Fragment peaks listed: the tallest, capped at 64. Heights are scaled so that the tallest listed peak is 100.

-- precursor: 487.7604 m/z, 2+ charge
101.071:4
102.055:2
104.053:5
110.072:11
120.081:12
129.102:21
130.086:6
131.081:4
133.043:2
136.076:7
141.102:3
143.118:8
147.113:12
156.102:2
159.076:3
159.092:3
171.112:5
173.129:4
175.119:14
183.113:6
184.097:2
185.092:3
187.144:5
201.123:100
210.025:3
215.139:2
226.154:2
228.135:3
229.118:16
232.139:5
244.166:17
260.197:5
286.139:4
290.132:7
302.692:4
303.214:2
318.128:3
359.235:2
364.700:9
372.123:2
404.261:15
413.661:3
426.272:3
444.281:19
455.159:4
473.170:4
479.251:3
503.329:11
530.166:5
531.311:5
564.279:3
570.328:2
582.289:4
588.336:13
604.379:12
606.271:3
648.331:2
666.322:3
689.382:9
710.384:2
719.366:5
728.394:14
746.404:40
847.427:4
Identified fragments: 147.113 = y1, 260.197 = y2, 444.281 = y4, 531.311 = y5, 588.336 = y6, 689.382 = y7, 746.404 = y8, 229.118 = b2, 286.139 = b3, 129.102 = y1-H2O, 130.086 = y1-NH3, 426.272 = y4-H2O, 570.328 = y6-H2O, 728.394 = y8-H2O, 364.700 = y8-H2O++, 201.123 = a2, 479.251 = parent-NH3++, 131.081 = GT-CO internal, 143.118 = LG-CO internal, 159.076 = GT internal, 171.112 = LG internal, 185.092 = SP internal
Best hit: DLGTGSPSLK
Estimated probability: 0.99
Modified residues: none | Elemental formula: C41H71N11O16 | Precursor error: -1.8 ppm | Matched intensity: 58% | Backbone bonds with an ion: 7 of 9 | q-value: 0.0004 | Source protein: UspA domain-containing protein (DPMN_004546, A0A9D4MN04) | Protein positions: 165-174 | Order taken from the database: D1-L2, P7-S8

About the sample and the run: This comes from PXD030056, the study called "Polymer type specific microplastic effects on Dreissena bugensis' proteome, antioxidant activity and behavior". The analysed material came from Dreissena rostriformis bugensis. Sample conditions: material: digestive gland. Enzymatic digestion was performed using trypsin. What were the spectra measured on? Q Exactive HF-X.